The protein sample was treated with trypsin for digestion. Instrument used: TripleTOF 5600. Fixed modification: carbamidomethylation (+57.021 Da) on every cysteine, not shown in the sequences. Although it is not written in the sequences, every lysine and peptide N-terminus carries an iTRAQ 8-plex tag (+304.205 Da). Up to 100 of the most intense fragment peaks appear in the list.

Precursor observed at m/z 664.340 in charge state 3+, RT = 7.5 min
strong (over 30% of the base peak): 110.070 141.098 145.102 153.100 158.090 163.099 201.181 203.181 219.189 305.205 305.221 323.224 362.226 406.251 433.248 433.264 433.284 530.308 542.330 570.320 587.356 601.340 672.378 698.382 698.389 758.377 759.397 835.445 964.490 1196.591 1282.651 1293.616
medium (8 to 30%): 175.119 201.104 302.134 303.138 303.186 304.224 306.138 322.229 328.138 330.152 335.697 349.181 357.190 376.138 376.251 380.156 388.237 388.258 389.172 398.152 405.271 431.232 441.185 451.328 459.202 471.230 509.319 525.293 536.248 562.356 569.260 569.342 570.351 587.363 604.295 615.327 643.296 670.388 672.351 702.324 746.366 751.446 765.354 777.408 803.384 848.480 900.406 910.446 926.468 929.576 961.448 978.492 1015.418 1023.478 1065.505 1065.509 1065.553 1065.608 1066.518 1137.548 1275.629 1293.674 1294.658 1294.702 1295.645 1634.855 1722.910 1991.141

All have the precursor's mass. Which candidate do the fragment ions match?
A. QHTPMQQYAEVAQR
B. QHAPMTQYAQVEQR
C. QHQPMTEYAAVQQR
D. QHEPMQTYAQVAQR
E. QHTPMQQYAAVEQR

C
b and y ions matched in the spectrum: 4 for A, 3 for B, 14 for C, 6 for D and 4 for E.

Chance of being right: 99%
Annotated peaks: 175.119 is y1 +R, 431.232 is y3 +QQ, 530.308 is y4 +V, 601.340 is y5 +A, 672.378 is y6 +A, 835.445 is y7 +Y, 964.490 is y8 +E, 1065.553 is y9 +T, 1196.591 is y10 +M, 1293.616 is y11 +P, 433.264 is b1 +Q, 570.320 is b2 +H, 698.389 is b3 +Q, 926.468 is b5 +PM, 158.090 is y1-NH3, 1275.629 is y11-H2O, 405.271 is a1, 542.330 is a2, 670.388 is a3, 110.070 is imm(H)